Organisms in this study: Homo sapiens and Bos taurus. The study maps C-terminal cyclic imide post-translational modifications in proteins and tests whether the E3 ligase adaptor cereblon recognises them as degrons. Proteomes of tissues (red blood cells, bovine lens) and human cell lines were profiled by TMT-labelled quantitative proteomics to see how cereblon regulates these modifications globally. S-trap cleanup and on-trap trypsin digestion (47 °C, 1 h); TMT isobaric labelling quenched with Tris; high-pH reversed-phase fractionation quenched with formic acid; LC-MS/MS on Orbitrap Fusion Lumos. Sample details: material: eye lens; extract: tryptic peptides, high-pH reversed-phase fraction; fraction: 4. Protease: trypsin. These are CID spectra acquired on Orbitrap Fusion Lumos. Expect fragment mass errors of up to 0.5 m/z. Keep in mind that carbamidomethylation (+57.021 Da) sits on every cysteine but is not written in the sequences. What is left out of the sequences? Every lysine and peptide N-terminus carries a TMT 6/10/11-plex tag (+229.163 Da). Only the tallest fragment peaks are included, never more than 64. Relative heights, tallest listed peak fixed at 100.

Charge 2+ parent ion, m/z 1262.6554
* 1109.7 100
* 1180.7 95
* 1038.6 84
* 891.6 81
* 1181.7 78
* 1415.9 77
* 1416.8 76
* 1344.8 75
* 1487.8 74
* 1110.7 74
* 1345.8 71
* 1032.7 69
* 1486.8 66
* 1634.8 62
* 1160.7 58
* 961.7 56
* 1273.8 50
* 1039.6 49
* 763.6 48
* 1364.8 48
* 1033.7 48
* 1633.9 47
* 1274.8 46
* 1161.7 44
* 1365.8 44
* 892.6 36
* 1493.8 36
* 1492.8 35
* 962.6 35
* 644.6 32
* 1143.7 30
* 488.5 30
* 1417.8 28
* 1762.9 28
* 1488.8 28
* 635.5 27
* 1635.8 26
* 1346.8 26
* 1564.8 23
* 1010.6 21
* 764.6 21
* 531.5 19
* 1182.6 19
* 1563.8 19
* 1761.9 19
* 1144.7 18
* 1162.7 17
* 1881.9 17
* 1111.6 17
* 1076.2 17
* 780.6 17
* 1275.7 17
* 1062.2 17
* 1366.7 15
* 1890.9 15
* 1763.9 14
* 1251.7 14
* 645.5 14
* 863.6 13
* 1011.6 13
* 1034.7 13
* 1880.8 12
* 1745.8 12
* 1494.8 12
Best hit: EEFQQFAAALQAGMEIGWLR
Reliability: 90%
Modified residues: only the fixed ones | Chemical formula: C112[13C]4H175N28[15N]O32S | Calculated mass: 2523.2783 Da | Error: +7.1 ppm | Bond coverage: 13 of 19 | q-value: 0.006 | Organism: Bos taurus | Neutral mass: 2523.296 Da | Residues whose order the peaks leave open: E1-E2, G13-E15, G17-R20
Ion assignments:
* 1109.7 100 = b7
* 1180.7 95 = b8
* 1038.6 84 = b6
* 891.6 81 = b5
* 1181.7 78 = b8 iso1
* 1415.9 77 = y13
* 1416.8 76 = y13 iso1
* 1344.8 75 = y12
* 1487.8 74 = y14 iso1
* 1110.7 74 = b7 iso1
* 1345.8 71 = y12 iso1
* 1032.7 69 = y9
* 1486.8 66 = y14
* 1634.8 62 = unassigned
* 1160.7 58 = y10
* 961.7 56 = y8
* 1273.8 50 = y11
* 1039.6 49 = b6 iso1
* 763.6 48 = b4
* 1364.8 48 = b10
* 1033.7 48 = y9 iso1
* 1633.9 47 = y15
* 1274.8 46 = y11 iso1
* 1161.7 44 = y10 iso1
* 1365.8 44 = b10 iso1
* 892.6 36 = b5 iso1
* 1493.8 36 = b11 iso1
* 1492.8 35 = b11
* 962.6 35 = y8 iso1
* 644.6 32 = y5
* 1143.7 30 = unassigned
* 488.5 30 = b2
* 1417.8 28 = unassigned
* 1762.9 28 = unassigned
* 1488.8 28 = unassigned
* 635.5 27 = b3
* 1635.8 26 = unassigned
* 1346.8 26 = unassigned
* 1564.8 23 = unassigned
* 1010.6 21 = a6
* 764.6 21 = b4 iso1
* 531.5 19 = y4
* 1182.6 19 = unassigned
* 1563.8 19 = b12
* 1761.9 19 = unassigned
* 1144.7 18 = unassigned
* 1162.7 17 = unassigned
* 1881.9 17 = unassigned
* 1111.6 17 = unassigned
* 1076.2 17 = unassigned
* 780.6 17 = unassigned
* 1275.7 17 = unassigned
* 1062.2 17 = unassigned
* 1366.7 15 = unassigned
* 1890.9 15 = unassigned
* 1763.9 14 = unassigned
* 1251.7 14 = b9
* 645.5 14 = y5 iso1
* 863.6 13 = a5
* 1011.6 13 = unassigned
* 1034.7 13 = unassigned
* 1880.8 12 = unassigned
* 1745.8 12 = unassigned
* 1494.8 12 = unassigned